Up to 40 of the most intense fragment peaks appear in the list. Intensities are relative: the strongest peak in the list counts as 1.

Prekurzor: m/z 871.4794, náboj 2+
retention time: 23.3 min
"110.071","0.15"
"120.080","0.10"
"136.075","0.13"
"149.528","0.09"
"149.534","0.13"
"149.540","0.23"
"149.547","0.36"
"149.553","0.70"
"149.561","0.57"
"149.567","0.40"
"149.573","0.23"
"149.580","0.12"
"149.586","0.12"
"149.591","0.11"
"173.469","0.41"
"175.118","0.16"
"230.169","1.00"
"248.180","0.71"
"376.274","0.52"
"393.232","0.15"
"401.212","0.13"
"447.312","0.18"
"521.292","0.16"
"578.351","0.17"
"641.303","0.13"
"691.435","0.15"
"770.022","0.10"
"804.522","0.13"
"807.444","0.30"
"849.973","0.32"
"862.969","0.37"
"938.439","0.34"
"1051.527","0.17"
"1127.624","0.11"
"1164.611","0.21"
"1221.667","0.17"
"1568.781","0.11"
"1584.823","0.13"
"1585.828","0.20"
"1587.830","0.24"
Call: (+229.16)-YQSNTDLLMAK(+229.16) - confident, 99%
PTMs: a TMT 6/10/11-plex tag on the N-terminus and a TMT 6/10/11-plex tag on K11; Molecular formula: C71[13C]8H130N16[15N]2O23S; Calculated mass: 1740.9486 Da; Share of listed intensity explained: 38%; Cleavages seen: 7 of 10; Protein: Histone H3-like centromeric protein CSE4 (CTHT_0023890, G0S530); Position in protein: 74-84; Protein's organism: Chaetomium thermophilum; Order taken from the database: S3-D6
Fragment ions: 136.075 is Y immonium, 230.169 is whole tag, 376.274 is y1, 393.232 is b1, 447.312 is y2, 521.292 is b2, 578.351 is y3, 691.435 is y4, 804.522 is y5, 862.969 is precursor-NH3 2+, 938.439 is b6, 1051.527 is b7, 1164.611 is b8, 1221.667 is y9

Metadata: This sample is of Thermochaetoides thermophila origin. The sample: strain: CGMCC 3.17990; material: mycelium; medium: CCM medium; time: 3 days growth; temperature: 30, 50 and 55 °C mixed in one TMT set; fraction: 9. Digestion: trypsin. Acquired on Q Exactive Plus with HCD.